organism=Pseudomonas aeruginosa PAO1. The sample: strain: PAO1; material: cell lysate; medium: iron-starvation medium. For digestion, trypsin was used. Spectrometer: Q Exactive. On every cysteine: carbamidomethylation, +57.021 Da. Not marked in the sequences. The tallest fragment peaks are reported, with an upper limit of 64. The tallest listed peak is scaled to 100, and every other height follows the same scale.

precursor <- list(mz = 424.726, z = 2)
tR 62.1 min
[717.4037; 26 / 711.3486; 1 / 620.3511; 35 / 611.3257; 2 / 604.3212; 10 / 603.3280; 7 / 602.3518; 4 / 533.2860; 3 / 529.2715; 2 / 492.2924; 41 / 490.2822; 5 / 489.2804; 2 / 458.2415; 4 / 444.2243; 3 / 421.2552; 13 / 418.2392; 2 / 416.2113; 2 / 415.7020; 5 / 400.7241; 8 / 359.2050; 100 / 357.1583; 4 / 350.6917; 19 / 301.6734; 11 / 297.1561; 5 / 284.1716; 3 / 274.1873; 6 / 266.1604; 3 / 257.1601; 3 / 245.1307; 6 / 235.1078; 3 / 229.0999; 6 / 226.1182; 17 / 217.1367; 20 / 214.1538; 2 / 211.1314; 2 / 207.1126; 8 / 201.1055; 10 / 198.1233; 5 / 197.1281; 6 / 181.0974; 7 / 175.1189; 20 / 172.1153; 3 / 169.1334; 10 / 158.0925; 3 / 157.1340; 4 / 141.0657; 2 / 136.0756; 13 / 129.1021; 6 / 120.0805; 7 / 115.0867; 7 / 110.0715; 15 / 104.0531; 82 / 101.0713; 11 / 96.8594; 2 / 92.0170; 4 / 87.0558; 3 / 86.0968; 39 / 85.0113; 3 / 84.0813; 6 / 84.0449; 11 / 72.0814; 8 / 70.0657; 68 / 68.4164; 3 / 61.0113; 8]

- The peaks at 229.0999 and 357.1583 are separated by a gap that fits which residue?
  Spacing 128.0584 -> glutamine (Q), residue mass 128.0586.

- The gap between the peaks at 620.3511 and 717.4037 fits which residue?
  The two peaks differ by 97.0526; this matches proline (P), residue mass 97.0528.

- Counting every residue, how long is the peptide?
  Its length is 7 residues.

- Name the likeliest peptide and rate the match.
  1. MPQAFVR (99%)

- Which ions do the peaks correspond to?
  P immonium = 70.0657; V immonium = 72.0814; Q-17 immonium = 84.0449; Q immonium = 101.0713; M immonium = 104.0531; F immonium = 120.0805; y1-17 = 158.0925; y1 = 175.1189; int PQ-28 = 198.1233; a2 = 201.1055; int PQ = 226.1182; b2 = 229.0999; y2-17 = 257.1601; y2 = 274.1873; int PQA = 297.1561; y6-17^2+ = 350.6917; b3 = 357.1583; y6^2+ = 359.2050; precursor-17^2+ = 416.2113; y3 = 421.2552; int PQAF = 444.2243; y4 = 492.2924; y5-17 = 603.3280; y5 = 620.3511; y6 = 717.4037